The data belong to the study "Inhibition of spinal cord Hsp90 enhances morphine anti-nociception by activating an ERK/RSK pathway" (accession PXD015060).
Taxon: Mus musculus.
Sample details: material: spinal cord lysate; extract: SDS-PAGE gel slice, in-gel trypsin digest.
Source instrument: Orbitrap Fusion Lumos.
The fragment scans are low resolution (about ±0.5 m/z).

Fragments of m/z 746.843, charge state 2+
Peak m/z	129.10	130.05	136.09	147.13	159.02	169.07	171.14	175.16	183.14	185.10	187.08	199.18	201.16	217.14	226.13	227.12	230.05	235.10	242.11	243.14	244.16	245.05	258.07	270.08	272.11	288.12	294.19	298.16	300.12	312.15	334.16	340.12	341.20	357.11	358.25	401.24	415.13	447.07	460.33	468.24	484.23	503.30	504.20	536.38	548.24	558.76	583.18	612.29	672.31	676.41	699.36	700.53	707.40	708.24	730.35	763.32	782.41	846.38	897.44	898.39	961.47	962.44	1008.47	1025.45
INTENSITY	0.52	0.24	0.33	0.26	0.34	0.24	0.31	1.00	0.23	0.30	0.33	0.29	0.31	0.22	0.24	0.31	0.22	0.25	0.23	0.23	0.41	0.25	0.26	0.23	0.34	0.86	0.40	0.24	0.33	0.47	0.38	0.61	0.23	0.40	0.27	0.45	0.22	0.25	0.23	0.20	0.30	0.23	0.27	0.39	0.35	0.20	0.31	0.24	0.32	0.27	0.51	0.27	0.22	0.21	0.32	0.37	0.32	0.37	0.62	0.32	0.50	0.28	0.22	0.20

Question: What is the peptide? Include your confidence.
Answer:
* [-17.0265]-QDLQDM[+15.9949]SQM[+15.9949]ILR (0.99)

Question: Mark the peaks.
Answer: 175.16 y1 | 288.12 y2 | 401.24 y3 | 548.24 y4 | 676.41 y5 | 763.32 y6 | 1025.45 y8 | 227.12 b2 | 340.12 b3 | 468.24 b4 | 583.18 b5 | 730.35 b6 | 270.08 y2-H2O | 312.15 a3

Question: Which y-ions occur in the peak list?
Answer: y1, y2, y3, y4, y5, y6 and y8.